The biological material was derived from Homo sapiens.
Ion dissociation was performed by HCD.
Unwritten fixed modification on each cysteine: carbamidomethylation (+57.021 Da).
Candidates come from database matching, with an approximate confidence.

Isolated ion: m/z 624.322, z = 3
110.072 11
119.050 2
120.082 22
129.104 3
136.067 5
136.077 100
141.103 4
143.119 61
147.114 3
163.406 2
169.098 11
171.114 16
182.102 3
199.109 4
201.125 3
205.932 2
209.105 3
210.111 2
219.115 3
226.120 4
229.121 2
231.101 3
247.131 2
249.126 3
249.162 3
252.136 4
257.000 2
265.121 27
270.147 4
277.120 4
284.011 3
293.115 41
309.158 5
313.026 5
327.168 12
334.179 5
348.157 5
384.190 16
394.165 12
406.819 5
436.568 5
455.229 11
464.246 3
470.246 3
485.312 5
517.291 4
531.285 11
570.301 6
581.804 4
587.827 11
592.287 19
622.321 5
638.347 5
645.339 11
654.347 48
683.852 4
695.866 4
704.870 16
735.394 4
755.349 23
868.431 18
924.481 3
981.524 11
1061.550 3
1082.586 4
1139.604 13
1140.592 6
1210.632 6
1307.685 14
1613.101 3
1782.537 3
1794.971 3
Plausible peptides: {"GIYETPAGTILYHAHLD": "99%"}
Molecular formula: C86H127N21O26
Source protein: Argininosuccinate synthase (ASS1, P00966)
Protein's organism: Homo sapiens
Stretches of unproven order: G1-I2, G8-T9, L16-D17
Fragment matches: y2 +LD (247.131) | y3 +H (384.190) | y4 +A (455.229) | y5 +H (592.287) | y6 +Y (755.349) | y7 +L (868.431) | y8 +I (981.524) | y10 +GT (1139.604) | y10++ (570.301) | y11 +A (1210.632) | y12 +P (1307.685) | y12++ (654.347) | y13++ +T (704.870) | b2 +GI (171.114) | b3 +Y (334.179) | y2-H2O (229.121) | y4-H2O++ (219.115) | y12-H2O++ (645.339) | y13-H2O++ (695.866) | a2 (143.119) | PA-CO internal (141.103) | PA internal (169.098) | TP internal (199.109) | HA internal (209.105) | PAG internal (226.120) | ET internal (231.101) | TPA-H2O internal (252.136) | YE-CO internal (265.121) | TPA internal (270.147) | YE internal (293.115) | TPAG internal (327.168) | YET internal (394.165) | H immonium (110.072) | Y immonium (136.077)